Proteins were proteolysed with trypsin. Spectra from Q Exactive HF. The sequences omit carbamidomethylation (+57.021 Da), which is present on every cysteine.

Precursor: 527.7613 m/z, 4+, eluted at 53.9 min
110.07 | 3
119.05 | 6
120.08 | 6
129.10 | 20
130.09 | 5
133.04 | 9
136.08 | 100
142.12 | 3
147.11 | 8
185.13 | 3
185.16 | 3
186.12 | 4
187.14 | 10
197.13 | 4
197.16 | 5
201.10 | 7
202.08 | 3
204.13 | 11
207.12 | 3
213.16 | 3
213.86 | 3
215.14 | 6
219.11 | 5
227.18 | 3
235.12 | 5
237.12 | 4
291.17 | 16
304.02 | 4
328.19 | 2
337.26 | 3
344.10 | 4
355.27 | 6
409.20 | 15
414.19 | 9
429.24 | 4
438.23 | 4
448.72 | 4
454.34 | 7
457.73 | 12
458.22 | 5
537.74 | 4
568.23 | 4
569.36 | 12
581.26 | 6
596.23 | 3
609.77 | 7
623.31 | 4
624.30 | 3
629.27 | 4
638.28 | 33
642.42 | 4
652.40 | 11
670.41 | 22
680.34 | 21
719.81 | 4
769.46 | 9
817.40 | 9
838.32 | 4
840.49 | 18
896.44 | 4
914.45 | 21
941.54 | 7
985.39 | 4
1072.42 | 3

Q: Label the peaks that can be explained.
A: 110.07 is imm H, 120.08 is imm F, 129.10 is y1-H2O, 130.09 is y1-NH3, 133.04 is imm C(cam), 136.08 is imm Y, 147.11 is y1, 185.16 is internal IV-CO, 186.12 is y2-H2O, 204.13 is y2, 207.12 is internal PH-CO, 213.16 is internal IV, 227.18 is internal II, 235.12 is internal PH, 291.17 is y3, 328.19 is internal IVD, 337.26 is b3-H2O, 355.27 is b3, 409.20 is y9++, 429.24 is internal IVDT, 438.23 is y4, 448.72 is y10-H2O++, 454.34 is b4, 457.73 is y10++, 537.74 is y11++, 569.36 is b5, 581.26 is y12++, 609.77 is y13++, 623.31 is y7, 629.27 is y14-H2O++, 638.28 is y14++, 642.42 is a6, 652.40 is b6-H2O, 670.41 is b6, 680.34 is y8, 719.81 is y15++, 817.40 is y9, 896.44 is y10-H2O, 914.45 is y10

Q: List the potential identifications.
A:
1. KIIVDTYGGSCPHGGGAFSGK (99%)

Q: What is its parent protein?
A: S-adenosylmethionine synthase (metK, A0AAI8QG96), residues 246 to 266.

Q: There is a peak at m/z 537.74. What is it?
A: For m/z 537.74, the assignment is y11++: the last 11 residues (CPHGGGAFSGK), charge 2+.

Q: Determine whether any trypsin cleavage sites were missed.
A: 1 missed: after K1.